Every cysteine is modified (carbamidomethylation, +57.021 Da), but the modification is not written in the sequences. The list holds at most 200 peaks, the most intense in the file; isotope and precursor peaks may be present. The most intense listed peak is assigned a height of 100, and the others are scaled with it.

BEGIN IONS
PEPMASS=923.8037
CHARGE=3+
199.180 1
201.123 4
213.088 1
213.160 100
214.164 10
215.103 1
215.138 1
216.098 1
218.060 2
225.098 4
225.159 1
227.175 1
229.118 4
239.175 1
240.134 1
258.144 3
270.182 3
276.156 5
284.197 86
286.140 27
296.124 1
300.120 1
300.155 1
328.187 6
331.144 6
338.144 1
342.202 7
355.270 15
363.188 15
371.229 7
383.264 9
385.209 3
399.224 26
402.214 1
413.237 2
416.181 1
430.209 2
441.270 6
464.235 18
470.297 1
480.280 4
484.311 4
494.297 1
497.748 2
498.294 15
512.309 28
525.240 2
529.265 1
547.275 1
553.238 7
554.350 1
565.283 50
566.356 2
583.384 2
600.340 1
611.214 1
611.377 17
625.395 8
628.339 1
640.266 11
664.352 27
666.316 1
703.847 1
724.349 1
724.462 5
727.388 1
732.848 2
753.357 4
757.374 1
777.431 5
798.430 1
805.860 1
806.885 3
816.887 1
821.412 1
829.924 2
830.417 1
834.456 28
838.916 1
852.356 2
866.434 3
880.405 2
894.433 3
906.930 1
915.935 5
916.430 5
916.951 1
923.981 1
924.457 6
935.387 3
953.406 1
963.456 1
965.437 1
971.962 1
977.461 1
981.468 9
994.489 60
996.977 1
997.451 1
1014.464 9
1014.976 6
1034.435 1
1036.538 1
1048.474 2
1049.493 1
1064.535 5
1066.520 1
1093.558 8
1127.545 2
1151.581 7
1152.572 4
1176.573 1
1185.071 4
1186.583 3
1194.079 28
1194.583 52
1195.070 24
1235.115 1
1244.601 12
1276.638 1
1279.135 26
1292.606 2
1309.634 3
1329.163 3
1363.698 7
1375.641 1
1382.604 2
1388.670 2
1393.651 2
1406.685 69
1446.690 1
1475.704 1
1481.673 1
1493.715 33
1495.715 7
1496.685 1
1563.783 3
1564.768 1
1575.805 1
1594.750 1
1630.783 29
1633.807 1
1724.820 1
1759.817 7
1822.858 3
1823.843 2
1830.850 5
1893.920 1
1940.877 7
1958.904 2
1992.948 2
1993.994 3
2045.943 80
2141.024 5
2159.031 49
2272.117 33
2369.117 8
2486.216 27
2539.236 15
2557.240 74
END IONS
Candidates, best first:
* LVAVDLISQAEHSPDTVCGLVTTSEK [near certain, 99%]
Calculated monoisotopic mass: 2768.3902 Da | Intensity explained: 83% | From protein: Histidinol dehydrogenase (hisD, A0A060HU31) | Organism: Nitrososphaera viennensis | Precursor neutral mass: 2768.389 Da
Marked peaks: 199.18 -> internal LI-CO, 201.12 -> internal IS, 213.09 -> internal PD, 213.16 -> b2, 214.16 -> b2 13C, 215.10 -> internal VD, 216.10 -> internal SQ, 218.06 -> internal CG, 225.10 -> internal HS, 227.18 -> internal LI, 229.12 -> internal DL, 258.14 -> y2-H2O, 270.18 -> internal VAV, 276.16 -> y2, 284.20 -> b3, 286.14 -> internal AVD, 300.12 -> internal SPD, 328.19 -> internal VDL, 331.14 -> internal CGL, 338.14 -> internal AEH, 342.20 -> internal DLI, 355.27 -> a4, 363.19 -> y3, 371.23 -> internal GLVT, 383.26 -> b4, 385.21 -> internal VAVD, 399.22 -> internal AVDL, 416.18 -> internal SQAE, 430.21 -> internal VCGL, 441.27 -> internal VDLI, 464.24 -> y4, 470.30 -> a5, 480.28 -> b5-H2O, 497.75 -> y9^2+, 498.29 -> b5, 547.28 -> y10^2+, 565.28 -> y5, 583.38 -> a6, 611.38 -> b6, 664.35 -> y6, 703.85 -> y13^2+, 724.46 -> b7, 777.43 -> y7, 806.89 -> y15-H2O^2+, 829.92 -> b16-H2O^2+, 834.46 -> y8, 880.41 -> y16^2+, 906.93 -> y17-H2O^2+, 915.94 -> y17^2+, 916.43 -> y17^2+ 13C, 977.46 -> y9-NH3, 994.49 -> y9, 1014.46 -> y19-H2O^2+, 1093.56 -> y10, 1127.55 -> y21-H2O^2+, 1185.07 -> y22-H2O^2+, 1194.08 -> y22^2+, 1194.58 -> y22^2+ 13C, 1279.14 -> y24^2+, 1292.61 -> y12-NH3, 1309.63 -> y12, 1388.67 -> y13-H2O, 1406.69 -> y13, 1475.70 -> y14-H2O, 1493.72 -> y14, 1575.81 -> b15, 1630.78 -> y15, 1759.82 -> y16, 1830.85 -> y17, 1958.90 -> y18, 2045.94 -> y19, 2141.02 -> y20-H2O, 2159.03 -> y20, 2272.12 -> y21, 2369.12 -> y22-H2O, 2486.22 -> y23, 2539.24 -> y24-H2O, 2557.24 -> y24

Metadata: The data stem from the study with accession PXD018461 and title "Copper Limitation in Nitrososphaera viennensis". The sample under study is from Nitrososphaera viennensis EN76. The digesting enzyme was trypsin. What were the spectra measured on? Q Exactive Plus. The software merged each recognised isotope cluster into one peak at charge 1.